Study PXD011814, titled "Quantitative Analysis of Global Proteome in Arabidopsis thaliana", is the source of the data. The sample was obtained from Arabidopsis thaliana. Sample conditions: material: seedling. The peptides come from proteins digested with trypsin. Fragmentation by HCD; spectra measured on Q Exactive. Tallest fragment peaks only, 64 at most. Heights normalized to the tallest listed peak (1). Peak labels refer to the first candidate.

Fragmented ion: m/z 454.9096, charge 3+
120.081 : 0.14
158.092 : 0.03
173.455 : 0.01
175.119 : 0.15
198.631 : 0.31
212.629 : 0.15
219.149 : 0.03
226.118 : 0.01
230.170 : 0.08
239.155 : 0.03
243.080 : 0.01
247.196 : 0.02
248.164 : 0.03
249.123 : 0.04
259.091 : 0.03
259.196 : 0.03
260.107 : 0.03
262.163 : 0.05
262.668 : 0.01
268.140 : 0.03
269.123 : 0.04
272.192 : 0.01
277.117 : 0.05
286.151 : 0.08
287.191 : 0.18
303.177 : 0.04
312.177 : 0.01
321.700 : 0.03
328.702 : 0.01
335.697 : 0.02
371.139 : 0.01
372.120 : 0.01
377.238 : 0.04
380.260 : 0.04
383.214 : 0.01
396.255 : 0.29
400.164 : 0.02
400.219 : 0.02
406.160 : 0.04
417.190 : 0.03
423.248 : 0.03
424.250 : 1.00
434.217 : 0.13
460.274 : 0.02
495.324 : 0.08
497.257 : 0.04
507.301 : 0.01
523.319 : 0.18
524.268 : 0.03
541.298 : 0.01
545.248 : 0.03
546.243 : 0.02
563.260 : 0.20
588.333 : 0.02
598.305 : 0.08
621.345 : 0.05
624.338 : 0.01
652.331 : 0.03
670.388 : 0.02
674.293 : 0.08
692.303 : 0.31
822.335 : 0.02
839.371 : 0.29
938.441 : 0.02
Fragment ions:
y1 +R 175.12
y2 +H 312.18
y3 +A 383.21
y4 +N 497.26
y5 +T 598.31
b1 +[TMT6plex]-F 377.24
b2 +M[Oxidation] 524.27
b3 +Q 652.33
y1-NH3 158.09
b2-CH4SO 460.27
b3-CH4SO 588.33
a3 624.34
immonium F 120.08
tag ion 230.17
Interpretation: [TMT6plex]-FM[Oxidation]QLTNAHR
Reliability: 90%
Runners-up: nothing close
Modifications: a TMT 6/10/11-plex tag on the N-terminus and oxidation on M2 | Formula: C56[13C]4H96N17[15N]O16S | Precursor mass error: -0.5 ppm | Measured neutral mass: 1361.707 Da | Order taken from the database: none